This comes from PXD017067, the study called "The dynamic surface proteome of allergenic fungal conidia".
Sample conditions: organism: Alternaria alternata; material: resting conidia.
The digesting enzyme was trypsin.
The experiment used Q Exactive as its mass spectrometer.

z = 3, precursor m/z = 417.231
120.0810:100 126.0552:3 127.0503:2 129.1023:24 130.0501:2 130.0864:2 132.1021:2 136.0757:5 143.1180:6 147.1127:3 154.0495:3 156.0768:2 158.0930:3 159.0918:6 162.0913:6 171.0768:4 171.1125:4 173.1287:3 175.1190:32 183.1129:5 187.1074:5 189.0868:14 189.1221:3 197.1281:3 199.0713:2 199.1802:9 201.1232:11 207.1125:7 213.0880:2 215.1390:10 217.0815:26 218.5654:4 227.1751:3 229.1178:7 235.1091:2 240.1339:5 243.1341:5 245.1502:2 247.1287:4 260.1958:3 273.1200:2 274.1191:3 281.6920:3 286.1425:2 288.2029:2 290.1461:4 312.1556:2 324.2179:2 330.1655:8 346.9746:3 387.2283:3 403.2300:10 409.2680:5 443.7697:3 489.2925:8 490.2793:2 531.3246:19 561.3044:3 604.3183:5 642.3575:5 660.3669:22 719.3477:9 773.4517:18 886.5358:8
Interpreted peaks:
ion	m/z
F immonium	120.0810
y1-NH3	158.0930
y1	175.1190
int. SE-CO	189.0868
int. SE-H2O	199.0713
int. LL-CO	199.1802
int. ID-CO	201.1232
a2	207.1125
int. EL-CO	215.1390
int. SE	217.0815
int. LL	227.1751
int. ID	229.1178
b2	235.1091
int. EL	243.1341
y2-NH3	273.1200
y2	290.1461
int. SEL-H2O	312.1556
int. SEL	330.1655
y6++	387.2283
y3	403.2300
y7++	443.7697
y4	531.3246
y5-H2O	642.3575
y5	660.3669
y6	773.4517
y7	886.5358
Plausible peptides: {"FSELLEKIDR": "99%"}
PTMs: none; Explained intensity: 68%; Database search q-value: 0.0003; Measured neutral mass: 1248.671 Da; Order not fixed by the main ion series: F1-S2